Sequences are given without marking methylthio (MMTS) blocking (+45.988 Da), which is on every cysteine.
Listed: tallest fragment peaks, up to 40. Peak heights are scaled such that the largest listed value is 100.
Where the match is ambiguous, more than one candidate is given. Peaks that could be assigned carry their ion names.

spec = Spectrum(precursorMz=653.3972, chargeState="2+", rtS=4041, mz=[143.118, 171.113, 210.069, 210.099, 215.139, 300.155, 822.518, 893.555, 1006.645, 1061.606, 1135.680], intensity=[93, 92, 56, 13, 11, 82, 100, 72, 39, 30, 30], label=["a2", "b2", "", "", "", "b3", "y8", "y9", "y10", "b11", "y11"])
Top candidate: AVEIAPRPVAGLL [90%]
PTMs: none | Precursor mass error: -1.4 ppm | Intensity explained: 87% | Measured neutral mass: 1304.780 Da | Termini: one end was not made by the enzyme

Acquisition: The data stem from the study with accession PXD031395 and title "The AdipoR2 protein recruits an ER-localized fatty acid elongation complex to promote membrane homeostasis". Organisms in this study: Caenorhabditis elegans and Homo sapiens. The peptides result from digestion with trypsin. Fragmentation: HCD.